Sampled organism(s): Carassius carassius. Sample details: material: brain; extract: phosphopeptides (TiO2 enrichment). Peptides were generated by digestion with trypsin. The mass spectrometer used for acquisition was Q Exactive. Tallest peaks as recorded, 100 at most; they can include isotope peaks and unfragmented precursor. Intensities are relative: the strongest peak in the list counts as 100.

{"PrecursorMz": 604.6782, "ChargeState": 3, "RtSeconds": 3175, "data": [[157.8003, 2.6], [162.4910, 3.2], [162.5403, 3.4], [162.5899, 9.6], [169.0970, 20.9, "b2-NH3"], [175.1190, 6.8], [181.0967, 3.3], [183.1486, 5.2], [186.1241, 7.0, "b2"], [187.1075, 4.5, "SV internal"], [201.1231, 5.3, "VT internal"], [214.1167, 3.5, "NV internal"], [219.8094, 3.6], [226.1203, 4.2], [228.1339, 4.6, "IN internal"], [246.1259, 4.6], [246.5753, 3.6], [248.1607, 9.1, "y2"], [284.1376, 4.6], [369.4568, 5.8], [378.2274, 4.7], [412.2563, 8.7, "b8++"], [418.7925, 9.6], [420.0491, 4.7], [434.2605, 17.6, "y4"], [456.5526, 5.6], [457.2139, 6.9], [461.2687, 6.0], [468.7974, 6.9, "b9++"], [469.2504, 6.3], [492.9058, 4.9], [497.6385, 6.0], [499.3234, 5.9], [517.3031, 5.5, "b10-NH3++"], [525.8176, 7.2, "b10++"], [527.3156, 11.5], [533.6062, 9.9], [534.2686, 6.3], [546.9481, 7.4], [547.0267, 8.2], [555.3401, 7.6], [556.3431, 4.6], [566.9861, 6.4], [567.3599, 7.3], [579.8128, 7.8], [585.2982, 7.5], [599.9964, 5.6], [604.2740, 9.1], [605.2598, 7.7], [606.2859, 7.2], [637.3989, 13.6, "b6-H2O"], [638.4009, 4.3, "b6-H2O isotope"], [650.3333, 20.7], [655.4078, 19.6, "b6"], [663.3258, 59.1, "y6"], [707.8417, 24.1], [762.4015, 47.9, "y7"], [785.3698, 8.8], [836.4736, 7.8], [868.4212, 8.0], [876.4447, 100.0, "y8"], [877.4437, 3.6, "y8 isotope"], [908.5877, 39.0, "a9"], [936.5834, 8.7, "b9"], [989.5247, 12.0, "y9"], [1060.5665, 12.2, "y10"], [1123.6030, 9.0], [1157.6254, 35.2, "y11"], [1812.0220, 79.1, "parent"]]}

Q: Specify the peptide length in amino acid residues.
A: Number of residues: 17.

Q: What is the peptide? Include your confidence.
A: KGELKVPAINVNDSVTK
Estimated confidence: almost certain

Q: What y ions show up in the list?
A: y2, y4, y6, y7, y8, y9, y10 and y11.

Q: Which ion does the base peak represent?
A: The peak at m/z 876.4447 comes from y8, that is, the last 8 residues (NVNDSVTK), charge 1+.

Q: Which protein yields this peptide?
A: adenosylhomocysteinase (LOC113050260, A0A6P6KCI5, Carassius auratus), residues 171 to 187 (shared; other genes: 1).

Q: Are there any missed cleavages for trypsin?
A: Cleavage did not occur after K1 and K5; the total is 2.